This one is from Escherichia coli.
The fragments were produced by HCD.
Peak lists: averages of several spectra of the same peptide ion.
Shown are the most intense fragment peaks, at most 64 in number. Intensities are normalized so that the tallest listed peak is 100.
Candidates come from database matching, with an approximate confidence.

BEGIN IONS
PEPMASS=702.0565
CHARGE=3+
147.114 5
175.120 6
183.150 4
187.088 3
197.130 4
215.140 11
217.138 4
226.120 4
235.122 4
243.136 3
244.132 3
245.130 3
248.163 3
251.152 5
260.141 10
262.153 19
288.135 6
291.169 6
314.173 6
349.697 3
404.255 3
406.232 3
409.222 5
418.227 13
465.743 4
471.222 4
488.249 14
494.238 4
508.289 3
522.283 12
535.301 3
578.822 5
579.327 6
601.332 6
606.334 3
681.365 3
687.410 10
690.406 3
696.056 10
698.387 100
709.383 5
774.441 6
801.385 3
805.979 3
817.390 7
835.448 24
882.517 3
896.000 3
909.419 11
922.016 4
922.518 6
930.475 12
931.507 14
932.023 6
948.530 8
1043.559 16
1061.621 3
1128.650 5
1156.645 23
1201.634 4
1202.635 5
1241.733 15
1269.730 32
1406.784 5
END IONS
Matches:
1. YSSRPPEILLIHPLPESR [high, 99%]
Formula: C96H154N26O27
Calculated monoisotopic mass: 2103.1477 Da
Intensity explained: 76%
Order not shown by the fragments: Y1-R4, P5-E7, P15-E16
Assignments: y1 at 175.120, y2 at 262.153, y4 at 488.249, y5 at 601.332, y6 at 698.387, y6(2+) at 349.697, y7 at 835.448, y7(2+) at 418.227, y8 at 948.530, y9 at 1061.621, y14(2+) at 805.979, b4 at 494.238, b7 at 817.390, b8 at 930.475, b8(2+) at 465.743, b9 at 1043.559, b9(2+) at 522.283, b10 at 1156.645, b10(2+) at 578.822, b11 at 1269.730, b12 at 1406.784, b16(2+) at 922.016, y4-17 at 471.222, y6-17 at 681.365, y7-18(2+) at 409.222, y8-17 at 931.507, a10 at 1128.650, a11 at 1241.733, p-18(3+) at 696.056, int(EI-28) at 215.140, int(HP) at 235.122, int(EI) at 243.136, int(IH) at 251.152, b10(2+) iso1 at 579.327, b16(2+) iso1 at 922.518